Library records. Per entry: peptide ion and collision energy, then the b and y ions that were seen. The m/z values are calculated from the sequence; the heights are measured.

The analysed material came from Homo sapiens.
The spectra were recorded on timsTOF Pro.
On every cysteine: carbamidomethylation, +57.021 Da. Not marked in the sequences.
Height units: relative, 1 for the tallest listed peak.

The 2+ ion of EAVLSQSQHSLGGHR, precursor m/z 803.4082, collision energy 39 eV
201.087|0.90 = b2
300.155|0.67 = b3
413.239|0.73 = b4
426.221|0.69 = y4
626.337|0.78 = y6
763.396|0.28 = y7
891.454|0.56 = y8
980.480|1.00 = b9
1067.512|0.11 = b10
1106.545|0.71 = y10
1180.596|0.28 = b11
1193.577|0.15 = y11
1306.661|0.55 = y12

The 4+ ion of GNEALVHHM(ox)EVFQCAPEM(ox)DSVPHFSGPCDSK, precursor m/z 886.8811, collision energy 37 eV
234.145|0.21 = y2
301.114|0.23 = b3
349.172|0.33 = y3
372.151|0.19 = b4
485.235|0.10 = b5
503.232|0.24 = b9²⁺
509.202|0.13 = y4
517.722|0.15 = y9²⁺
566.248|0.37 = y10²⁺
567.753|0.28 = b10²⁺
584.304|0.21 = b6
606.255|0.26 = y5
617.288|1.00 = b11²⁺
659.298|0.17 = y12²⁺
663.277|0.11 = y6
690.822|0.43 = b12²⁺
716.812|0.15 = y13²⁺
721.363|0.08 = b7
750.309|0.24 = y7
754.851|0.27 = b13²⁺
790.329|0.18 = y14²⁺
834.867|0.18 = b14²⁺
854.851|0.33 = y15²⁺
870.385|0.32 = b15²⁺
897.377|0.24 = y8
903.377|0.48 = y16²⁺
938.896|0.29 = y17²⁺
983.433|0.37 = b17²⁺
1005.457|0.08 = b9
1018.911|0.17 = y18²⁺
1034.436|0.17 = y9
1082.940|0.15 = y19²⁺
1114.464|0.22 = b19²⁺
1131.489|0.19 = y10
1134.500|0.03 = b10
1156.474|0.03 = y20²⁺
1157.980|0.17 = b20²⁺
1207.514|0.27 = b21²⁺
1233.568|0.12 = b11
1317.589|0.08 = y12
1432.616|0.03 = y13
1508.695|0.04 = b13

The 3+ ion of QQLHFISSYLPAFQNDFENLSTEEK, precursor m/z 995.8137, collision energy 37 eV
276.155|0.36 = y2
405.198|0.33 = y3
506.246|0.23 = y4
507.267|0.26 = b4
552.777|0.35 = b9²⁺
593.278|0.35 = y5
609.319|1.00 = b10²⁺
654.336|0.24 = b5
657.846|0.64 = b11²⁺
663.296|0.24 = y11²⁺
693.364|0.28 = b12²⁺
706.362|0.20 = y6
727.326|0.31 = y12²⁺
766.898|0.33 = b13²⁺
767.420|0.26 = b6
800.860|0.46 = y13²⁺
820.405|0.22 = y7
830.928|0.19 = b14²⁺
854.452|0.12 = b7
884.905|0.33 = y15²⁺
887.949|0.20 = b15²⁺
941.447|0.35 = y16²⁺
941.484|0.29 = b8
945.463|0.25 = b16²⁺
949.447|0.19 = y8
1018.997|0.35 = b17²⁺
1066.495|0.47 = y18²⁺
1083.518|0.32 = b18²⁺
1096.516|0.06 = y9
1104.547|0.21 = b9
1110.011|0.19 = y19²⁺
1140.540|0.15 = b19²⁺
1197.082|0.27 = b20²⁺
1211.543|0.23 = y10
1217.631|0.33 = b10
1240.598|0.26 = b21²⁺
1325.586|0.20 = y11
1355.643|0.21 = b23²⁺
1453.644|0.20 = y12

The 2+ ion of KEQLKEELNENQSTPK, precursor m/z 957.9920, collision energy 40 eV
499.287|0.49 = b4
560.304|0.85 = y5
627.382|0.96 = b5
756.425|1.00 = b6
803.389|0.23 = y7
885.468|0.74 = b7
917.432|0.91 = y8
1030.516|0.72 = y9
1159.559|0.19 = y10
1288.602|0.19 = y11

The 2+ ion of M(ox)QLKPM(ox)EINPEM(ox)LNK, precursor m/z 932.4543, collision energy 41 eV
261.156|1.00 = y2
276.101|0.63 = b2
374.240|0.76 = y3
389.185|0.98 = b3
517.280|0.56 = b4
521.275|0.40 = y4
614.333|0.34 = b5
650.318|0.27 = y5
747.371|0.26 = y6
861.413|0.32 = y7
890.411|0.31 = b7
974.498|0.56 = y8
1003.495|0.47 = b8
1117.538|0.45 = b9
1343.633|0.28 = b11
1347.628|0.20 = y11

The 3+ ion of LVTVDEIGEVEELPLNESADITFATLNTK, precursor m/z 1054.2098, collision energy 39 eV
248.160|0.85 = y2
314.207|0.42 = b3
362.203|0.46 = y3
475.287|0.76 = y4
504.790|0.76 = y9²⁺
528.303|0.53 = b5
576.335|0.66 = y5
647.372|0.40 = y6
657.345|0.49 = b6
762.881|0.61 = y14²⁺
770.429|1.00 = b7
794.441|0.58 = y7
827.451|0.31 = b8
867.949|0.72 = y16²⁺
895.488|0.70 = y8
956.494|0.57 = b9
1053.534|0.46 = y19²⁺
1055.562|0.60 = b10
1123.599|0.11 = y10
1184.604|0.43 = b11
1194.636|0.38 = y11
1196.100|0.35 = y22²⁺
1281.668|0.33 = y12
1410.711|0.53 = y13
1426.731|0.40 = b13
1524.754|0.13 = y14

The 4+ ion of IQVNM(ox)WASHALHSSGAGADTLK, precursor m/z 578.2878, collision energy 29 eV
260.197|0.65 = y2
338.187|0.56 = y7²⁺
341.218|0.86 = b3
361.245|0.50 = y3
547.309|0.63 = y5
578.801|0.51 = y12²⁺
602.297|0.35 = b5
604.330|0.59 = y6
614.320|0.47 = y13²⁺
634.316|0.42 = b11²⁺
682.849|0.78 = y14²⁺
726.365|1.00 = y15²⁺
732.389|0.23 = y8
761.884|0.62 = y16²⁺
819.421|0.63 = y9
854.924|0.55 = y17²⁺
906.453|0.51 = y10
928.441|0.32 = y18²⁺
985.463|0.72 = y19²⁺
1227.633|0.29 = y13

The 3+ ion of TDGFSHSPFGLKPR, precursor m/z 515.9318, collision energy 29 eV
257.179|0.31 = y4²⁺
272.172|0.12 = y2
274.103|0.33 = b3
400.267|0.47 = y3
407.750|0.23 = y7²⁺
451.266|0.31 = y8²⁺
508.204|0.22 = b5
513.351|0.24 = y4
517.222|0.20 = b10²⁺
519.796|0.24 = y9²⁺
563.312|0.32 = y10²⁺
570.372|0.89 = y5
636.846|0.34 = y11²⁺
645.263|0.22 = b6
665.357|0.26 = y12²⁺
686.338|0.31 = b13²⁺
717.441|0.31 = y6
722.870|0.41 = y13²⁺
732.295|0.11 = b7
814.493|1.00 = y7
901.525|0.77 = y8
1038.584|0.20 = y9